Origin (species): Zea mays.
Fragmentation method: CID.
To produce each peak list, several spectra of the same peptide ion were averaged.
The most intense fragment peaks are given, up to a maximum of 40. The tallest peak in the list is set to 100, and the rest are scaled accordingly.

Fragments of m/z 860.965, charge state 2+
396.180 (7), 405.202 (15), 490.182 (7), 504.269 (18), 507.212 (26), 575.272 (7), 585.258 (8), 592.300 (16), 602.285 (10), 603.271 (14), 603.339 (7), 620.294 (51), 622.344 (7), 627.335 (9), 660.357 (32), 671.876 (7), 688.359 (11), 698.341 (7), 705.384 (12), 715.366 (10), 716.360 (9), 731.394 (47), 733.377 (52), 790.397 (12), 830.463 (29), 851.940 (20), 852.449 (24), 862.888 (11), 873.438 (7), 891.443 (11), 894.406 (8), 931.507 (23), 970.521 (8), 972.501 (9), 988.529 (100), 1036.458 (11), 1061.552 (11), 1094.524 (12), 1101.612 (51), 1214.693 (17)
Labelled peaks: 405.202 [y3]; 504.269 [y4]; 603.339 [y5]; 660.357 [y6]; 731.394 [y7]; 830.463 [y8]; 931.507 [y9]; 988.529 [y10]; 1101.612 [y11]; 1214.693 [y12]; 671.876 [y13++]; 507.212 [b5]; 620.294 [b6]; 733.377 [b7]; 790.397 [b8]; 891.443 [b9]; 1061.552 [b11]; 970.521 [y10-H2O]; 490.182 [b5-NH3]; 602.285 [b6-H2O]; 603.271 [b6-NH3]; 715.366 [b7-H2O]; 873.438 [b9-H2O]; 972.501 [b10-H2O]; 592.300 [a6]; 705.384 [a7]; 851.940 [parent-H2O++]; 716.360 [b7-H2O M+1]; 852.449 [parent-H2O++ M+1]
Rank 1: YGSAQLLGTVAGVVTER
How sure: 0.99
Other contenders: none
Molecular formula: C75H125N21O25 | Monoisotopic mass: 1719.9155 Da | Intensity explained: 87%